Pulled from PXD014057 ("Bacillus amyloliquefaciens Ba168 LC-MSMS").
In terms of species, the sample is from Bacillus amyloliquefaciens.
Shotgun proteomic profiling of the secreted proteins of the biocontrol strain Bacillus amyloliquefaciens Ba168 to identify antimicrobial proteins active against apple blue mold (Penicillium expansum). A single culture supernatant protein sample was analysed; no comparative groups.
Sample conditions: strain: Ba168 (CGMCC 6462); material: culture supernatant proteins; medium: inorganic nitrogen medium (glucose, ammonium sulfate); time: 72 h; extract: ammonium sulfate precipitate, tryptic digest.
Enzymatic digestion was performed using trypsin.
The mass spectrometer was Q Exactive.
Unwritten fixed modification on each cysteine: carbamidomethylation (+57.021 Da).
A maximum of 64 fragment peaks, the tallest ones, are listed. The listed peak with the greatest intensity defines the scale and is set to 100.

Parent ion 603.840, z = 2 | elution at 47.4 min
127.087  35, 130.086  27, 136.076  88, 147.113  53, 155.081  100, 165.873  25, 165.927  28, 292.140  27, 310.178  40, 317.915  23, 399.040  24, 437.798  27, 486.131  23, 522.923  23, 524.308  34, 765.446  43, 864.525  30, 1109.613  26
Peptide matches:
#1 PGSTVQLTIYK (confidence 0.99)
Mods: none
Theoretical neutral mass: 1205.6656 Da
Explained intensity: 70%
Bond coverage: 7 of 10
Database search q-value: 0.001
Observed mass: 1205.665 Da
Assignments: a2 (127.087), y1-NH3 (130.086), immonium Y (136.076), y1 (147.113), b2 (155.081), y2 (310.178), y4 (524.308), y6 (765.446), y7 (864.525), y10 (1109.613)